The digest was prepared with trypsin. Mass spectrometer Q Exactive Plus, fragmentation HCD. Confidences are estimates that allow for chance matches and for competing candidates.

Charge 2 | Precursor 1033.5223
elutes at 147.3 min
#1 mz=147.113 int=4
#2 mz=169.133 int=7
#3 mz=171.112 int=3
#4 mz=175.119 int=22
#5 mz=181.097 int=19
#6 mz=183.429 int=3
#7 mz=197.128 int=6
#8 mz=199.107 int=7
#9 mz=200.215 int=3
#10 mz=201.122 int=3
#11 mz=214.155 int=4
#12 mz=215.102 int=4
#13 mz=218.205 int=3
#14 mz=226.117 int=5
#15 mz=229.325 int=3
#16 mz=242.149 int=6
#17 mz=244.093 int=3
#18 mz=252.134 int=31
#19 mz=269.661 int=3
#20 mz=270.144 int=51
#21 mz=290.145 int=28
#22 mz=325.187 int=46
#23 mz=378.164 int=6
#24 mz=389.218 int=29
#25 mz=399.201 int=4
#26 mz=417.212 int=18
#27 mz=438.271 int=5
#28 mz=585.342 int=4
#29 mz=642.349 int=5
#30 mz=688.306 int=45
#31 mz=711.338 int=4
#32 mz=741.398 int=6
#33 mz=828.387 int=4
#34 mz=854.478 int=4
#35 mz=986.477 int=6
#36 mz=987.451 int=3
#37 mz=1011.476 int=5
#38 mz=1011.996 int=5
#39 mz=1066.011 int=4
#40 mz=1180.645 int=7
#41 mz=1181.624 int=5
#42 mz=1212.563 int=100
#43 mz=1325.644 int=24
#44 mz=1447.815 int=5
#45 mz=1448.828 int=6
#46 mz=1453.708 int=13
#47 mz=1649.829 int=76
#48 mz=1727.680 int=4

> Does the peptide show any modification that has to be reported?
No reportable modification.

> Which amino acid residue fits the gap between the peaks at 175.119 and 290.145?
Delta = 115.026; match: aspartate (D) (residue mass 115.027).

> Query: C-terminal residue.
Arginine [R].

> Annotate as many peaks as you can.
| m/z | ion |
|---|---|
| 169.133 | int PV-CO |
| 171.112 | a2 |
| 175.119 | y1 |
| 181.097 | b2-H2O |
| 197.128 | int PV |
| 199.107 | b2 |
| 242.149 | a3 |
| 244.093 | int EN |
| 252.134 | b3-H2O |
| 270.144 | b3 |
| 290.145 | y2 |
| 325.187 | int PVQ |
| 389.218 | a4 |
| 399.201 | b4-H2O |
| 417.212 | b4 |
| 438.271 | int PVQL |
| 688.306 | y5 |
| 741.398 | b7 |
| 854.478 | b8 |
| 986.477 | y8 |
| 1212.563 | y10 |
| 1325.644 | y11 |
| 1453.708 | y12 |
| 1649.829 | y14 |

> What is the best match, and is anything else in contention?
PTAFPVQLPENALPWDDR
Conf.: confident, 99%